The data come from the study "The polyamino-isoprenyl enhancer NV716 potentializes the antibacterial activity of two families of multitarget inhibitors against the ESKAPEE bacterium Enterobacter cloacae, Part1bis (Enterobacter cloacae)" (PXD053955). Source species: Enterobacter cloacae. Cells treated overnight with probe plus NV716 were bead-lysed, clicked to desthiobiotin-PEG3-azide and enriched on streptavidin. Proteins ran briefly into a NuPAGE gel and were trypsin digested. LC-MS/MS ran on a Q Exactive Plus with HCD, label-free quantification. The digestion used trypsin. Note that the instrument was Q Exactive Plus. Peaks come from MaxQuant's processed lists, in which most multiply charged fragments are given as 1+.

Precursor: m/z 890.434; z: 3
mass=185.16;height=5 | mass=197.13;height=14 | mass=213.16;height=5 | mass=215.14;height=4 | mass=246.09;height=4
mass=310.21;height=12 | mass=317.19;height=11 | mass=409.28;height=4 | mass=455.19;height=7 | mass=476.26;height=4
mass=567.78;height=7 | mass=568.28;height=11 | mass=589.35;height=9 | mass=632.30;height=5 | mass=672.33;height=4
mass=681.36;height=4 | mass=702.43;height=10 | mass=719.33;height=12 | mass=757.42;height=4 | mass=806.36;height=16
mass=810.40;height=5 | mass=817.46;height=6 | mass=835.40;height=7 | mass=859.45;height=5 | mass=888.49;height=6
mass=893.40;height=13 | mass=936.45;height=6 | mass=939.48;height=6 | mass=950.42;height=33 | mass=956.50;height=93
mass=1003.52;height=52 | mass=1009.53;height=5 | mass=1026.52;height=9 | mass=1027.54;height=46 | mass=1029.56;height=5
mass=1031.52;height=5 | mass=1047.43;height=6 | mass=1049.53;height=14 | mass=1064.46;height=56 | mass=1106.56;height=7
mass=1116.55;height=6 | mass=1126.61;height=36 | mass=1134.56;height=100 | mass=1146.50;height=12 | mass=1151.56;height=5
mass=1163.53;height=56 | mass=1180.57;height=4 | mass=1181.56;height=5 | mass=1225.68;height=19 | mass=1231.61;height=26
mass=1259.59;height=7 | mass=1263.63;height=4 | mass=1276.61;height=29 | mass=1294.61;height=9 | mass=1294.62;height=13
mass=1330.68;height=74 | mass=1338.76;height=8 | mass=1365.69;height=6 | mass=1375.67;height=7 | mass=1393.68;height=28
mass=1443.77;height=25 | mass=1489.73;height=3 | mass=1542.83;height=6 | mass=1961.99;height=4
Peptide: IEKDWYTLMNVIVNGSSSEADAAR [99%]
Calculated mass: 2668.2803 Da | Bonds covered: 15 of 23 | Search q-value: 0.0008 | Organism: Enterobacter cloacae | Precursor neutral mass: 2668.280 Da | Residues whose order the peaks leave open: I1-W5, E19-D21, A22-R24
Labelled peaks:
* 215.14 = a2
* 317.19 = y3
* 632.30 = y6
* 672.33 = b5
* 719.33 = y7
* 806.36 = y8
* 835.40 = b6
* 893.40 = y9
* 936.45 = b7
* 950.42 = y10
* 1031.52 = b8-H2O
* 1047.43 = y11-NH3
* 1049.53 = b8
* 1064.46 = y11
* 1146.50 = y12-NH3
* 1163.53 = y12
* 1180.57 = b9
* 1259.59 = y13-NH3
* 1276.61 = y13
* 1294.61 = b10
* 1365.69 = a11
* 1375.67 = y14
* 1393.68 = b11
* 1489.73 = y15